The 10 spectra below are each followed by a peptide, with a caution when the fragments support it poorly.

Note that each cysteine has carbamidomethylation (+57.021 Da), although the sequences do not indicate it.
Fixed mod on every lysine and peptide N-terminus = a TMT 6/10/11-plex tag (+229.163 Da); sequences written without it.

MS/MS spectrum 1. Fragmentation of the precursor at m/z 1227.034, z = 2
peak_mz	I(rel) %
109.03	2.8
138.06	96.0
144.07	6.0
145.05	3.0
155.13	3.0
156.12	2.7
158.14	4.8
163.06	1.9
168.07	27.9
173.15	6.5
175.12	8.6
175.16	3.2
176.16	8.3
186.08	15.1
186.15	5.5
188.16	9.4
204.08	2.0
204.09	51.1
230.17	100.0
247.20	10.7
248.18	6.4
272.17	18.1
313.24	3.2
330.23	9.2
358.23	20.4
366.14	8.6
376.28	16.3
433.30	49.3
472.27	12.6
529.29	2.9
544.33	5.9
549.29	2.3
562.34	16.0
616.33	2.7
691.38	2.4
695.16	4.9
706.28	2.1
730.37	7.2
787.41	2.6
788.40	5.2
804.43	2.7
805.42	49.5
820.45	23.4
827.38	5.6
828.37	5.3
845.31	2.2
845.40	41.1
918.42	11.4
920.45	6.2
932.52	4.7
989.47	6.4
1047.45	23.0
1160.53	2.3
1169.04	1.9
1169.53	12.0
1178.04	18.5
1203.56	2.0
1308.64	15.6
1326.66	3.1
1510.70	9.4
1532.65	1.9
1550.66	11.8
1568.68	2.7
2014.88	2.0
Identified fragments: 376.28 is y1; 433.30 is y2; 562.34 is y3; 691.38 is y4; 805.42 is y5; 920.45 is y6; 358.23 is b1; 472.27 is b2; 529.29 is b3; 616.33 is b4; 730.37 is b5; 845.40 is b6; 1047.45 is b8; 1203.56 is b9; 544.33 is y3-18; 787.41 is y5-18; 788.40 is y5-17; 989.47 is y7-98; 1308.64 is y9-98; 1510.70 is y11-98; 827.38 is b6-18; 828.37 is b6-17; 1550.66 is b12-98; 330.23 is a1; 1178.04 is precursor-98^2+; 230.17 is cleaved tag
Putative peptide: QNGSNDSDRYS[Phospho]DNEEGK [confident]
Modified residues: phosphorylation on S11

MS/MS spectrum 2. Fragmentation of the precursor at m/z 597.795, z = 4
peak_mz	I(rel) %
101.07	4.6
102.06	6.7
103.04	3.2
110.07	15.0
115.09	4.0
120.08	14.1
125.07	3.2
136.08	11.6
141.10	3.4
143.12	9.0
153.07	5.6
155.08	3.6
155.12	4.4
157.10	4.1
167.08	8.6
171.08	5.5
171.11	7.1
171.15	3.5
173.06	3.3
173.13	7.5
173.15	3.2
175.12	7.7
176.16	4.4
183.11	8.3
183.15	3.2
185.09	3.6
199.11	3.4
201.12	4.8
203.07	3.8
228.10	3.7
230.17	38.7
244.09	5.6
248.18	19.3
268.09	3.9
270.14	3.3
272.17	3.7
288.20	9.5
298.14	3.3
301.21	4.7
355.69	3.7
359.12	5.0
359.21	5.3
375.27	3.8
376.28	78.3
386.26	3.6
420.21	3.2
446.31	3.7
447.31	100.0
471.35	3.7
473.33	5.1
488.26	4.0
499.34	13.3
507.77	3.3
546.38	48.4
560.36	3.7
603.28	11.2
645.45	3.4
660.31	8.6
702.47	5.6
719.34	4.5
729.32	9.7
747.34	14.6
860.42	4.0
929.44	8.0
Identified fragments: 376.28 is y1; 447.31 is y2; 546.38 is y3; 645.45 is y4; 702.47 is y5; 359.21 is b1; 488.26 is b2; 603.28 is b3; 660.31 is b4; 747.34 is b5; 860.42 is b6; 729.32 is b5-18; 929.44 is b7-98; 719.34 is a5; 143.12 is int. VA-28; 157.10 is int. GV; 171.11 is int. VA; 173.06 is int. DG; 173.13 is int. SL-28; 183.11 is int. SL-18; 201.12 is int. SL; 203.07 is int. DS; 244.09 is int. DGA; 359.12 is int. DGAD; 102.06 is immonium E; 230.17 is cleaved tag
Putative peptide: EEDGSLS[Phospho]LDGADSTGVVAK [tentative] / EEDGSLSLDGADS[Phospho]TGVVAK [doubtful] / EEDGSLSLDGADST[Phospho]GVVAK [doubtful]
The doubt is over which residue is modified.

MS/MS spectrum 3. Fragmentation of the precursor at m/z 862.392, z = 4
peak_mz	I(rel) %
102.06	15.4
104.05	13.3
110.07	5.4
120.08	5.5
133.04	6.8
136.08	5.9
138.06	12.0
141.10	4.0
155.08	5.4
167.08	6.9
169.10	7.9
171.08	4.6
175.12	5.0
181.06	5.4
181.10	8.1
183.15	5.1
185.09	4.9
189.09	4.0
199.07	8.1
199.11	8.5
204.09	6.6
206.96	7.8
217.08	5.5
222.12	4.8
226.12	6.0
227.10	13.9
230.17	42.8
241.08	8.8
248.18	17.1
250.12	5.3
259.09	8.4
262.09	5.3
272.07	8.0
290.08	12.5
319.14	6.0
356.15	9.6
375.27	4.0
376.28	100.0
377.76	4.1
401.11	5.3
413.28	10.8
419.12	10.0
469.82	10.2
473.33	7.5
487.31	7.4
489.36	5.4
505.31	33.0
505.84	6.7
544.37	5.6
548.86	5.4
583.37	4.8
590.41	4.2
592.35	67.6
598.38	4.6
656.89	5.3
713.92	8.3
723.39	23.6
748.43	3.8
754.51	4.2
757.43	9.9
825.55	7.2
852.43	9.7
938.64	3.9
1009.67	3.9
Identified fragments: no ion series assigned
Putative peptide: not identified

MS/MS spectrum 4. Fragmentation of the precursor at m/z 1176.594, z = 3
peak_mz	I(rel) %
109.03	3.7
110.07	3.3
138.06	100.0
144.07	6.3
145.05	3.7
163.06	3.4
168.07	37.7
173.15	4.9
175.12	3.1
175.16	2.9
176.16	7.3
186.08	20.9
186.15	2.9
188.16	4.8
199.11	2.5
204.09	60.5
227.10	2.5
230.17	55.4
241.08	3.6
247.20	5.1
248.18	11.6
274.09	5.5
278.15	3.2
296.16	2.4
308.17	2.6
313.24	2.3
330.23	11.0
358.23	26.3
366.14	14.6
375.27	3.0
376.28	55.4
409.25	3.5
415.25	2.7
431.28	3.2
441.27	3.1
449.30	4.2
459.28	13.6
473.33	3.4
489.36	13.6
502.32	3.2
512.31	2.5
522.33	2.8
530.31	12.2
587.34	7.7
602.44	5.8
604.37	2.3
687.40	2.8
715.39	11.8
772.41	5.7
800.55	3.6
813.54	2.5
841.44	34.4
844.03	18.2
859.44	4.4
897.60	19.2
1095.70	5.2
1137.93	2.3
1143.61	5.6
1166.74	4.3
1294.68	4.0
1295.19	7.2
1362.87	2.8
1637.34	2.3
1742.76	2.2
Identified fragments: 376.28 is y1; 489.36 is y2; 602.44 is y3; 800.55 is y5; 897.60 is y6; 449.30 is y6^2+; 1095.70 is y8; 1166.74 is y9; 1362.87 is y11; 844.03 is y14^2+; 1294.68 is y21^2+; 358.23 is b1; 459.28 is b2; 530.31 is b3; 587.34 is b4; 715.39 is b5; 772.41 is b6; 441.27 is b2-18; 512.31 is b3-18; 841.44 is b7-98; 1742.76 is b14-98; 330.23 is a1; 431.28 is a2; 502.32 is a3; 687.40 is a5; 1143.61 is precursor-98^3+; 199.11 is int. PT; 227.10 is int. EP; 278.15 is int. PTP-18; 296.16 is int. PTP; 409.25 is int. PPTL; 522.33 is int. PPTLI; 230.17 is cleaved tag; 1295.19 is y21^2+ M+1
Putative peptide: QTAGQGS[Phospho]PCEEQEEPRAPVAPTPPTLIK with an M+1 precursor [confident]
Modified residues: phosphorylation on S7

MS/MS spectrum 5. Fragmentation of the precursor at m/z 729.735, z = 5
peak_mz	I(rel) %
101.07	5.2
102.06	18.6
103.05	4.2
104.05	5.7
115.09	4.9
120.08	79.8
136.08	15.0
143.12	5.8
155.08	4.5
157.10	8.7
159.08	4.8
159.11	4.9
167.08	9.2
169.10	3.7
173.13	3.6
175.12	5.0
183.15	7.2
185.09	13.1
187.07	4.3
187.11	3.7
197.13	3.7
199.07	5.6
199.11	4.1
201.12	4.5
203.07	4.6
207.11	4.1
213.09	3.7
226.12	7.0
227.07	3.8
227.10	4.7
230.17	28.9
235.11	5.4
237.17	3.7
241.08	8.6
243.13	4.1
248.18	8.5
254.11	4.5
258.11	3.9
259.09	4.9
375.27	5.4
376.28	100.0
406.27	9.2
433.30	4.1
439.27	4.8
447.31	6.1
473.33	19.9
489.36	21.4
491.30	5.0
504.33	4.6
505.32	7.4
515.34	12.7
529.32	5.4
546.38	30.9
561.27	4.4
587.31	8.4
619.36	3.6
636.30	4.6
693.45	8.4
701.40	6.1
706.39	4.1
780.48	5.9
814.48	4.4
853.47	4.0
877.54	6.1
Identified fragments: no ion series assigned
Putative peptide: no confident match

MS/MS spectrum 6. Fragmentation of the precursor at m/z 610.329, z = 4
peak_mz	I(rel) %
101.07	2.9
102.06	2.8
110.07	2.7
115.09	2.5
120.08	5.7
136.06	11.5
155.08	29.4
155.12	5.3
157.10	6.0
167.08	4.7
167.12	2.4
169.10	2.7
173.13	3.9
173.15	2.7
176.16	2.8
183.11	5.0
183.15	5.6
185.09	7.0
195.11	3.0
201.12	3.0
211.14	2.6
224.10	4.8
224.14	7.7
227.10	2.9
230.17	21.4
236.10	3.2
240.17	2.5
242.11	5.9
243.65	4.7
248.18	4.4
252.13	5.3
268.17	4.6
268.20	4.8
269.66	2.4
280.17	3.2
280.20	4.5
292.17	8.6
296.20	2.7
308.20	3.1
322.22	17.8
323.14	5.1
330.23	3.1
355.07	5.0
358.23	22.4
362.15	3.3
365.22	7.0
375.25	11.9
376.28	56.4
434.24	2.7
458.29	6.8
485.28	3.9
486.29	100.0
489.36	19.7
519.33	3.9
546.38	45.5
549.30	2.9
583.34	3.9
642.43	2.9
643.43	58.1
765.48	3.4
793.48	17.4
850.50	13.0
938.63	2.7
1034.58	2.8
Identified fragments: no ion series assigned
Putative peptide: no confident match

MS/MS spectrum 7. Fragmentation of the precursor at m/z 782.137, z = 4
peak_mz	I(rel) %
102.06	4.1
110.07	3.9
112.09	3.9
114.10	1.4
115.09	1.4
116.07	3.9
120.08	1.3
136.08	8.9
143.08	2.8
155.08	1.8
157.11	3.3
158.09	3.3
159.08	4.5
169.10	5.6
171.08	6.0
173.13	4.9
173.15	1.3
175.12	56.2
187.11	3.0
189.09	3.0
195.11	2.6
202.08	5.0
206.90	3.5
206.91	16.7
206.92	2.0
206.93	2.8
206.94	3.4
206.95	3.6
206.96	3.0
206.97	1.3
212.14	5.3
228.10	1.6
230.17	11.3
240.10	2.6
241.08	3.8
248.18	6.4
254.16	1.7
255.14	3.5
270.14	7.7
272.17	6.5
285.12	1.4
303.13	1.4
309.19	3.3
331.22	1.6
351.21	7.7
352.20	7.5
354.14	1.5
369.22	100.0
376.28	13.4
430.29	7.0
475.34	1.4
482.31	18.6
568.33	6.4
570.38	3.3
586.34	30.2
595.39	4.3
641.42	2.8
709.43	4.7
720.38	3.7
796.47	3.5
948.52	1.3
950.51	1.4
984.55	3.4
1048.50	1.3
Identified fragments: no ion series assigned
Putative peptide: unidentified

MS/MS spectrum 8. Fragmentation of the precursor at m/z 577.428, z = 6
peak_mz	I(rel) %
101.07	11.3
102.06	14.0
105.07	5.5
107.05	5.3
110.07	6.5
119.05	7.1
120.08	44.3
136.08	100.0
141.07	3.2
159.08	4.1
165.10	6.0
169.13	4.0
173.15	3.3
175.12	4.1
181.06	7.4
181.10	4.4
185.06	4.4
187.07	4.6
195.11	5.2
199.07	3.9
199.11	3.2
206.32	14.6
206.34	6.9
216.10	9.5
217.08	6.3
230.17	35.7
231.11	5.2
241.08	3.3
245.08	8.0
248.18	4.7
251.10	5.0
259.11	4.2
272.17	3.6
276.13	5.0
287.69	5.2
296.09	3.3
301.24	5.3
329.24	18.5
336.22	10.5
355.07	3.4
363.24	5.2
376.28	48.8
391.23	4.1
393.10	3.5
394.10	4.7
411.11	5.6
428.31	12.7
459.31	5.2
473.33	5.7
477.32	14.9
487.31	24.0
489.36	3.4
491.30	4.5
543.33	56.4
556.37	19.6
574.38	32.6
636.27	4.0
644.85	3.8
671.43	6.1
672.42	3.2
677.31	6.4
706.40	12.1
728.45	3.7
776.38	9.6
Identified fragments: no ion series assigned
Putative peptide: none found

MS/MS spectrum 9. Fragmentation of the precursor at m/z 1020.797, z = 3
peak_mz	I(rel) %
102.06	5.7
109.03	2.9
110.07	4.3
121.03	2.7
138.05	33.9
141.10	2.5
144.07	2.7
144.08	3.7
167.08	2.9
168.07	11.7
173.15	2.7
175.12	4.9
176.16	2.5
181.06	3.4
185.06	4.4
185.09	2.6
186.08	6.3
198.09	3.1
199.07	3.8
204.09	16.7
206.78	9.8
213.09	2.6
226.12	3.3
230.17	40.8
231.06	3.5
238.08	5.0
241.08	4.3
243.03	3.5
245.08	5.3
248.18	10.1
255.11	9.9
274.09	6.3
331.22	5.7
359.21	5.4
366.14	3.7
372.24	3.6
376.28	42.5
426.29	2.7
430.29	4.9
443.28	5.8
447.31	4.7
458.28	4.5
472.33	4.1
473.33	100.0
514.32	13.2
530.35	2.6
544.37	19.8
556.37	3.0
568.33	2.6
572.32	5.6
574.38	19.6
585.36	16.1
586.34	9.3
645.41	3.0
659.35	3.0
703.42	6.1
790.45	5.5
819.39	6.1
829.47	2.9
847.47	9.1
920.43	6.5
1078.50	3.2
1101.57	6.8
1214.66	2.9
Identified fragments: no ion series assigned
Putative peptide: unassigned

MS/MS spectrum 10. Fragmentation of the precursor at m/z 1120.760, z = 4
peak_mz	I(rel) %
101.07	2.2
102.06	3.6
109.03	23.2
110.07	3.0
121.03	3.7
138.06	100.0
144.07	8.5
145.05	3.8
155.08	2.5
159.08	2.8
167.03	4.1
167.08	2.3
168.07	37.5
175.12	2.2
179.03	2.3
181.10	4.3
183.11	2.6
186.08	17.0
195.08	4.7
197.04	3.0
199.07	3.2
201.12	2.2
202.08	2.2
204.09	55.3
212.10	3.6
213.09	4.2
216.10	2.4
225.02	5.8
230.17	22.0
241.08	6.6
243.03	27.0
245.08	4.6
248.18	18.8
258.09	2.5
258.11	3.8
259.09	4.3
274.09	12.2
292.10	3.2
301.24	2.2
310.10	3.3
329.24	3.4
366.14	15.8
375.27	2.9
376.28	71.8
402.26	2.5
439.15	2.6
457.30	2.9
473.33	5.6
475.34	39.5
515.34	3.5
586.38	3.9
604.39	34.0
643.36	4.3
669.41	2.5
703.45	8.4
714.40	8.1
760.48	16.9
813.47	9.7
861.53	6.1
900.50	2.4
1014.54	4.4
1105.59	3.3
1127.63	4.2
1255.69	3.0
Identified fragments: no ion series assigned
Putative peptide: unknown

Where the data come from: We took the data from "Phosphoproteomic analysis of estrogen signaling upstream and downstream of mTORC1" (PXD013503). The sample was sourced from Homo sapiens. Recorded on Q Exactive.